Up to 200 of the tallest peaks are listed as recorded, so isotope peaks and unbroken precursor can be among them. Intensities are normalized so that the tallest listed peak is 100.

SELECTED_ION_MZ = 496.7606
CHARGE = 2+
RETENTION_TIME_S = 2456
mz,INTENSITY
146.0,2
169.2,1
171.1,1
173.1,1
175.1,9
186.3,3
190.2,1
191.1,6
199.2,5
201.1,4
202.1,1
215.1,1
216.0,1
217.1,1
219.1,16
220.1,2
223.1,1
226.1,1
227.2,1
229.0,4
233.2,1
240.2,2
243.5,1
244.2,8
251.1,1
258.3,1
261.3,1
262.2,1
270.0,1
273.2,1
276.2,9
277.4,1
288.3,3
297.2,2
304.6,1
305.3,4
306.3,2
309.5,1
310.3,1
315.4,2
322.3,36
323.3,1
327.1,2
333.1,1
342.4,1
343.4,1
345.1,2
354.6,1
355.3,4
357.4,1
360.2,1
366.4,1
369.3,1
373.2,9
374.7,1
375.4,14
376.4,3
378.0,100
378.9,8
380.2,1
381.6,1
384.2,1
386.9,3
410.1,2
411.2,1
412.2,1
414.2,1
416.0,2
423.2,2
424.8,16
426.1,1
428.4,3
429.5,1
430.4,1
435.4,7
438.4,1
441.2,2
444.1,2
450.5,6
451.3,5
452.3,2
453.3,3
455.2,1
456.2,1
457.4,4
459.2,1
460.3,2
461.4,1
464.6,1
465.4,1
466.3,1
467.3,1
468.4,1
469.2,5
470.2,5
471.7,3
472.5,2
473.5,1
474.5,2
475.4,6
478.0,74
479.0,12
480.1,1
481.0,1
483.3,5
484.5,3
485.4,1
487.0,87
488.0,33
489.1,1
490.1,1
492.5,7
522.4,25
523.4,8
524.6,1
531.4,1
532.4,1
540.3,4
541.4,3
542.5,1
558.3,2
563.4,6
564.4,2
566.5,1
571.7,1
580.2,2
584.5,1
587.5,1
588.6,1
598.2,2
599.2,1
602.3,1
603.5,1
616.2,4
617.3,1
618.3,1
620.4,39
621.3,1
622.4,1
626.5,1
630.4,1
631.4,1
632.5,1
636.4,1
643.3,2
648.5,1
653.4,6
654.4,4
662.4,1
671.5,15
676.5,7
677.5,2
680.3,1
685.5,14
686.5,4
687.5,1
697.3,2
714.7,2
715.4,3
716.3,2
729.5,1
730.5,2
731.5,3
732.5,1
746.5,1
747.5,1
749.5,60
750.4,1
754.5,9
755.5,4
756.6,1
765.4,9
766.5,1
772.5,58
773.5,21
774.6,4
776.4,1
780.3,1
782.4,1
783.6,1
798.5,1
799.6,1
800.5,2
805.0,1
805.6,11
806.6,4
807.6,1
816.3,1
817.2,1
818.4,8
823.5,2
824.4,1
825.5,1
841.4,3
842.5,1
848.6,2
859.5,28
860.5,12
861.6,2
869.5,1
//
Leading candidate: SGVEQGIFR, probability 99%
Modifications: none
Molecular formula: C43H69N13O14
Calculated monoisotopic mass: 991.5087 Da
Error: -2.1 ppm
Share of listed intensity explained: 24%
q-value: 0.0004
Residues the ladder does not order: S1-G2
Matched peaks:
  749.5 y6
  620.4 y5
  322.3 y2
  424.8 y7 2+
  671.5 b7
  375.4 y6 2+
  373.2 b4
  175.1 y1
  818.4 b8
  244.2 b3
  492.5 y4
  435.4 y3
  653.4 b7-H2O
  483.3 b5-H2O
  355.3 b4-H2O
  540.3 b6-H2O
  731.5 y6-H2O
  732.5 y6-H2O M+1
  750.4 y6 M+1
  621.3 y5 M+1

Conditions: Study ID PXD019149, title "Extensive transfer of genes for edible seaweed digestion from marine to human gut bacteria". Source organism: Bacteroides thetaiotaomicron. The sample was digested using trypsin. Acquired on LTQ Orbitrap Classic with CID. Fragment m/z values are accurate only to about 0.5.